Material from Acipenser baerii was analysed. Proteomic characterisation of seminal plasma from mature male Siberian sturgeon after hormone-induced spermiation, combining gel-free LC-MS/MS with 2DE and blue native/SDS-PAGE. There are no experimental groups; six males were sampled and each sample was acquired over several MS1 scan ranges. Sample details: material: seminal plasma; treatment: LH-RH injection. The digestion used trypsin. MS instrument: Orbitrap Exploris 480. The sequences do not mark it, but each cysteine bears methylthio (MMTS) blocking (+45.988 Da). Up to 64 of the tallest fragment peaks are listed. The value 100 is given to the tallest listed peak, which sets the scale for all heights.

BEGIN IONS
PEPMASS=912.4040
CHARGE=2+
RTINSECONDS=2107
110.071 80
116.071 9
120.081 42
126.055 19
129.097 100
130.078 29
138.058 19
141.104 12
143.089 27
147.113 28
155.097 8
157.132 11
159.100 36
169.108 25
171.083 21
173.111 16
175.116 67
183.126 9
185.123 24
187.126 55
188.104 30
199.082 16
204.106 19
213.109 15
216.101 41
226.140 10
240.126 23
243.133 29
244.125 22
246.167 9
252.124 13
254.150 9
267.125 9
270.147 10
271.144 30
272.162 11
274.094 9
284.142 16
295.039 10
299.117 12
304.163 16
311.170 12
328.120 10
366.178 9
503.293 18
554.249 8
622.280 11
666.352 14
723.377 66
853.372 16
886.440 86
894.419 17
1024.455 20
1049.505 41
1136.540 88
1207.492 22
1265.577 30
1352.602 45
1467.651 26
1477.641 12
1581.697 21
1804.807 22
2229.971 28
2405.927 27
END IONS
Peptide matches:
  LENDSESYYGYSGALR, confident
Modifications: none
Chemical formula: C79H114N20O30
Theoretical neutral mass: 1822.8010 Da
Bond coverage: 11 of 15
Precursor neutral mass: 1822.793 Da
Cleavage: one end was not made by the enzyme
Labelled peaks: y1 at 175.116, b2 at 243.133, y5 at 503.293, y6 at 666.352, y7 at 723.377, y8 at 886.440, y9 at 1049.505, y10 at 1136.540, y11 at 1265.577, y12 at 1352.602, y13 at 1467.651, y14 at 1581.697